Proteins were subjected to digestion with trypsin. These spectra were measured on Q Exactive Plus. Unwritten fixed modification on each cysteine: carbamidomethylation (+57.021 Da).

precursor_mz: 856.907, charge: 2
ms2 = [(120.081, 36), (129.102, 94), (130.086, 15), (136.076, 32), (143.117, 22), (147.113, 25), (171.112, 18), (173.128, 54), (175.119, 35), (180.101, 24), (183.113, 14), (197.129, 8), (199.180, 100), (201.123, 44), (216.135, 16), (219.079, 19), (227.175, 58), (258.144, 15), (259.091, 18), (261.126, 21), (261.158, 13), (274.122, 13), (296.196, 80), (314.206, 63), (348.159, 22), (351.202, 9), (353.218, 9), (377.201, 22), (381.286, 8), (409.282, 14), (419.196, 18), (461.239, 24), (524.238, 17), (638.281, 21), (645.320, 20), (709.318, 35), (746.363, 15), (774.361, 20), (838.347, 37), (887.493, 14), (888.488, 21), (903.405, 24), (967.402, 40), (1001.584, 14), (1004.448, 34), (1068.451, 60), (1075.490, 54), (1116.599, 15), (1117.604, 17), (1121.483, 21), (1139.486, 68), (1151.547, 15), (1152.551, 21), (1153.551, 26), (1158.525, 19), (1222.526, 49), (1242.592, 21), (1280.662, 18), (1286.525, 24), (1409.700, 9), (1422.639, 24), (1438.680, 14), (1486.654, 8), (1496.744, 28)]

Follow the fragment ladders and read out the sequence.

The 2+ precursor at m/z 856.907 corresponds to a neutral mass of 1711.799 Da.

Reading from the C-terminal end, the y series starts at water plus a proton (19.018):
y1 147.113: +128.095 = K
y3 377.201: +230.088 = possibly E + T (order not shown)
y4 524.238: +147.037 = M(+15.99)
y5 638.281: +114.043 = N
y6 709.318: +71.037 = A
y8 967.402: +258.084 = perhaps E + E
y9 1068.451: +101.049 = T
y10 1139.486: +71.035 = A
y11 1286.525: +147.039 = M(+15.99)
Going from the last y ion to the whole peptide (MH+): 426.28 = a gap that this step does not resolve

b series, read from the N-terminus, beginning at a proton (1.007):
b2 227.175: +226.168 = perhaps L/I + L/I
b3 314.206: +87.031 = S

Across the two ladders, b 314.206 to the complement of y 1286.525: 113.08 = L/I

Sequence with mass gaps: [226.168]SLM(+15.99)AT[258.084]ANM(+15.99)[230.088]K. Each L may be isoleucine.

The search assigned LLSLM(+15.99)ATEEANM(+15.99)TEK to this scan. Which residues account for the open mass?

LL accounts for the 226.168 gap (calc. 226.168).
EE accounts for the 258.084 gap (calc. 258.085).
TE accounts for the 230.088 gap (calc. 230.090).
Whole peptide: calculated 1711.801 Da, measured 1711.799.

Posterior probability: 0.99
Peaks accounted for: {"129.10": "y1-H2O", "130.09": "y1-NH3", "147.11": "y1", "173.13": "LS-CO internal", "183.11": "LS-H2O internal", "199.18": "a2", "201.12": "LS internal", "219.08": "M(+15.99)A internal", "227.18": "b2", "258.14": "y2-H2O", "259.09": "EE internal", "261.13": "LM(+15.99) internal", "296.20": "b3-H2O", "314.21": "b3", "348.16": "SLM(+15.99) internal", "377.20": "y3", "409.28": "b4-H2O", "419.20": "SLM(+15.99)A internal", "524.24": "y4", "638.28": "y5", "645.32": "y6-CH4SO", "709.32": "y6", "774.36": "y7-CH4SO", "903.41": "y8-CH4SO", "967.40": "y8", "1004.45": "y9-CH4SO", "1068.45": "y9", "1075.49": "y10-CH4SO", "1121.48": "y10-H2O", "1139.49": "y10", "1222.53": "y11-CH4SO", "1286.53": "y11", "1422.64": "y13-CH4SO"}